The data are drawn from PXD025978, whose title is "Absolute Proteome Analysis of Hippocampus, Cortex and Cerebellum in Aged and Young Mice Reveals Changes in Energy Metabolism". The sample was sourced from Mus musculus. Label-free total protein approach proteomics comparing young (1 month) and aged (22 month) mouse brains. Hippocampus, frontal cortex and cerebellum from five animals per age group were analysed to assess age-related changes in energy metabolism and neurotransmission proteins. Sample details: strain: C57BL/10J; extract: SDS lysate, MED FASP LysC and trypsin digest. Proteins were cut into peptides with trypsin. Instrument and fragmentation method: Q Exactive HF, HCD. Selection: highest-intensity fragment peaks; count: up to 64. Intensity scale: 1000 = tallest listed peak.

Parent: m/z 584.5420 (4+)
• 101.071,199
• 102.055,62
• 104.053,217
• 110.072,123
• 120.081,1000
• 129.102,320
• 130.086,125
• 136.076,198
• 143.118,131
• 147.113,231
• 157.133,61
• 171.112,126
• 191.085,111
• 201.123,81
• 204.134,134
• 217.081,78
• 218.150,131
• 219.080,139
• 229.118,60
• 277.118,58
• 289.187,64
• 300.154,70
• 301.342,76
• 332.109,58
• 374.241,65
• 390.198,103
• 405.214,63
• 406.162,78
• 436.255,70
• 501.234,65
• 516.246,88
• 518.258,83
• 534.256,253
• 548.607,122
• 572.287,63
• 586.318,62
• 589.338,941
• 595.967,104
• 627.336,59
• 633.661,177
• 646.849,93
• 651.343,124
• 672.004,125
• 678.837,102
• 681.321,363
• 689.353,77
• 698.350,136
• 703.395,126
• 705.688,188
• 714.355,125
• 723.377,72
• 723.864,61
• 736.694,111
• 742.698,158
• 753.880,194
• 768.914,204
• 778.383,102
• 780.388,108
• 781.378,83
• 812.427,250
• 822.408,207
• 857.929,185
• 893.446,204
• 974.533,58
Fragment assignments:
y1	147.11
y3	390.20
y4	518.26
y5	681.32
y6	780.39
b2	171.11
b11^2	627.34
b12^2	678.84
b13^2	714.36
b14^2	778.38
y1-H2O	129.10
y1-NH3	130.09
y4-NH3	501.23
a2	143.12
AID internal	300.15
immonium Q	101.07
immonium E	102.06
immonium H	110.07
immonium Y	136.08
Best candidate: VAIDLGYRHIDCAQVYQNEK - fairly high, 90%
Theoretical neutral mass: 2334.1427 Da
Explained intensity: 28%
Cleavages seen: 9 of 19
Protein match: Aldo-keto reductase family 1 member B1 (Akr1b1, P45376)
Neutral mass: 2334.139 Da
Probable co-eluting peptide: KFEEFQTDLAAHEERVNEVSQFAAK, charge 5, m/z 585.49; its peaks: y2 218.15, y3 289.19, b3 405.21, y4 436.26, b4 534.26, y6 651.34